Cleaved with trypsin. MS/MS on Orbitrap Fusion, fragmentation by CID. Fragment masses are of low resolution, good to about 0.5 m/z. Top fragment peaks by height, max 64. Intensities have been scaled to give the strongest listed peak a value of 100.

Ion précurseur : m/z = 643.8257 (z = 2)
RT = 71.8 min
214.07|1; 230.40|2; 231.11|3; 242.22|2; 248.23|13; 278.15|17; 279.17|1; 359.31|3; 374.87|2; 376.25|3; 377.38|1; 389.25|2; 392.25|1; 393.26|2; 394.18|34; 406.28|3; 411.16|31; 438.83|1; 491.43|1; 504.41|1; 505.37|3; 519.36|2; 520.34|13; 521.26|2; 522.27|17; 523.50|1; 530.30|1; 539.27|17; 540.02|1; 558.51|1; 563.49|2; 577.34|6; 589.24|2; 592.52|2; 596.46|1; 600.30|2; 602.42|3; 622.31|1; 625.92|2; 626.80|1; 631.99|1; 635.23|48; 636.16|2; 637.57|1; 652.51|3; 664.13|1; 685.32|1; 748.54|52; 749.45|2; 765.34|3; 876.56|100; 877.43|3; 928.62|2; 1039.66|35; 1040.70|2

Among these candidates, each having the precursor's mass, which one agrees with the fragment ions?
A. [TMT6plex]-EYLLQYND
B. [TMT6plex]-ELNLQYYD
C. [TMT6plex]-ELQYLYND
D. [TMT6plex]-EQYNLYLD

The answer is A.

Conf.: 0.99
Fragment assignments:
248.23: y2
411.16: y3
539.27: y4
765.34: y6
359.31: b1
748.54: b4
876.56: b5
1039.66: b6
231.11: y2-NH3
394.18: y3-NH3
505.37: b2-NH3
522.27: b2 or y4-NH3
635.23: prec-H2O^2+
749.45: b4 iso1
877.43: b5 iso1
1040.70: b6 iso1